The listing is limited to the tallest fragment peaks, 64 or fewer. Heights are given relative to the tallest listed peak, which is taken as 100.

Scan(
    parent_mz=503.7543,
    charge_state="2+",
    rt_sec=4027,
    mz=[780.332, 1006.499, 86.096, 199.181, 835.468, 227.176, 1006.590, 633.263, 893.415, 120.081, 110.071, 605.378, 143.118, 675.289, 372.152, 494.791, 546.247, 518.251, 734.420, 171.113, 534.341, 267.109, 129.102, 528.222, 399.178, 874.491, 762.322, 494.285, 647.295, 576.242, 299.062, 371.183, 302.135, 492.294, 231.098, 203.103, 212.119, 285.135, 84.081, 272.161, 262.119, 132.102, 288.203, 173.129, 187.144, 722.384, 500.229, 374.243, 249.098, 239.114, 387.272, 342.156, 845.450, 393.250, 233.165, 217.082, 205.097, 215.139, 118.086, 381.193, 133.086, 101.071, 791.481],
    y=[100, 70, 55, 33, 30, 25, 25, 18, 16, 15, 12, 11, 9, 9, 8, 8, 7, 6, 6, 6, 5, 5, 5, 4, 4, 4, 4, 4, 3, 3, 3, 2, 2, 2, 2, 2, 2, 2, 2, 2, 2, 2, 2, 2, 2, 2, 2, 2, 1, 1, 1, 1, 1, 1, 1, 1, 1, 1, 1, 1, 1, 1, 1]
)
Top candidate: ILFGGFHES, probability 99%
PTMs: none
Calculated monoisotopic mass: 1005.4920 Da
Share of listed intensity explained: 68%
Bond coverage: 5 of 8
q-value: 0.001
Measured neutral mass: 1005.494 Da
Order taken from the database: G5-F6, H7-S9
Explained peaks: Imm-L/I at 86.10, Imm-H at 110.07, Imm-F at 120.08, a2 at 199.18, FG internal at 205.10, y2-H2O at 217.08, b2 at 227.18, HE-CO internal at 239.11, HE-H2O internal at 249.10, FGG internal at 262.12, HE internal at 267.11, FH internal at 285.14, GFH internal at 342.16, y3 at 372.15, b3 at 374.24, GGFH internal at 399.18, y5 at 576.24, y6 at 633.26, y7-H2O at 762.32, y7 at 780.33, y8 at 893.42, prec at 1006.50
Likely interfering peptide: AVTEAFVRL, charge 2, m/z 503.29; its peaks: y1 at 132.10, b2 at 171.11, b3 at 272.16, y2 at 288.20, y3 at 387.27, y4 at 534.34, y5 at 605.38, y6 at 734.42, y7 at 835.47

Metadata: This sample is of Homo sapiens origin. Conditions of this sample: run type: fraction series; strain: SK-N-MC expressing HLA-A*02:01; material: cells; health: Ewing sarcoma; treatment: untreated; extract: HLA class I peptides (bb7.2 immunoprecipitation); fraction: 4. Data were acquired on peptides that had not been treated with a protease. The instrument used was Orbitrap Fusion.